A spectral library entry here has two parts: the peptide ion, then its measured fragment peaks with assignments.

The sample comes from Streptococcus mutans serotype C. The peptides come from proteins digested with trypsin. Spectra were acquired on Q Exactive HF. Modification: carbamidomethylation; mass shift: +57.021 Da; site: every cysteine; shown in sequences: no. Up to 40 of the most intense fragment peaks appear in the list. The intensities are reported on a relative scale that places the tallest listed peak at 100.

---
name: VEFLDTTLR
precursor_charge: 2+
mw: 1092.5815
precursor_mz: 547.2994
peaks:
- [84.0451, 6, "imm E-H2O"]
- [86.0971, 23, "imm L/I"]
- [102.0554, 17, "imm E"]
- [120.0810, 65, "imm F"]
- [129.1022, 3]
- [130.0656, 4]
- [136.0759, 3]
- [159.0915, 19]
- [169.1336, 15]
- [175.1191, 22, "y(1)"]
- [183.1128, 6]
- [197.1283, 6]
- [201.1235, 78, "a(2)"]
- [217.0992, 3]
- [229.1184, 72, "b(2)"]
- [233.1650, 19, "int. FL-CO"]
- [235.1080, 5]
- [249.1230, 6]
- [254.1501, 3]
- [261.1591, 4, "int. FL"]
- [263.1024, 5]
- [271.1769, 4, "y(2)-NH3"]
- [288.2025, 4, "y(2)"]
- [354.6926, 6]
- [376.1866, 12, "b(3)"]
- [383.1907, 4]
- [389.2501, 6, "y(3)"]
- [425.2620, 8]
- [490.2983, 46, "y(4)"]
- [540.2900, 4]
- [587.3175, 5, "y(5)-H2O"]
- [605.3256, 67, "y(5)"]
- [611.3255, 5]
- [708.3787, 22]
- [718.4097, 48, "y(6)"]
- [847.4672, 3, "y(7)-H2O"]
- [865.4775, 100, "y(7)"]
- [894.4422, 12]
- [976.5062, 5, "y(8)-H2O"]
- [994.5198, 18, "y(8)"]
Confidence: 99%